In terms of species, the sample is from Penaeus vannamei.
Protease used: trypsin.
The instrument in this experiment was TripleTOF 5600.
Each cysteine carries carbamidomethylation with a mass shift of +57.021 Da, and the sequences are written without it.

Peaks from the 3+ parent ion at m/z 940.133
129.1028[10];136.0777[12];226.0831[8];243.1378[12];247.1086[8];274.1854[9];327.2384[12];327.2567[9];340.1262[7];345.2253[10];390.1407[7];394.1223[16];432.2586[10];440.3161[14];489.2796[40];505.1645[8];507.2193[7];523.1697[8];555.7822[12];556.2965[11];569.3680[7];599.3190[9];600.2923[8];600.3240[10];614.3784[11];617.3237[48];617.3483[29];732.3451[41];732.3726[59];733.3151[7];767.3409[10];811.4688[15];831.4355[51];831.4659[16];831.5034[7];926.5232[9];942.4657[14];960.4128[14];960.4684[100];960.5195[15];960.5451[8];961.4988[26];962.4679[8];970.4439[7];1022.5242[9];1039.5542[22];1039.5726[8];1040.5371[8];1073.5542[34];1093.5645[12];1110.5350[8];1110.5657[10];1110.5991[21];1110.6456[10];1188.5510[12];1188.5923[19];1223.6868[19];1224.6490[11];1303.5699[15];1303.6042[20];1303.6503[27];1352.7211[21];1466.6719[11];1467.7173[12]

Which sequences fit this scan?
KVVIENQNNALEYDDIEVDQGSAVR (99%)

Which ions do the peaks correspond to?
960.4684 [y9], 732.3726 [y7], 831.4355 [y8], 489.2796 [y5], 1073.5542 [y10], 617.3483 [y6], 1039.5542 [b9], 1110.5991 [b10], 1352.7211 [b12], 1303.6042 [y12], 1223.6868 [b11], 1188.5923 [y11], 394.1223 [int. YDD], 811.4688 [b7], 942.4657 [y9-H2O], 440.3161 [b4], 1093.5645 [b10-NH3], 136.0777 [Imm-Y], 327.2384 [b3], 1466.6719 [y13], 345.2253 [y3], 432.2586 [y4], 274.1854 [y2], 1022.5242 [b9-NH3], 599.3190 [y6-H2O], 523.1697 [int. EYDD], 569.3680 [b5]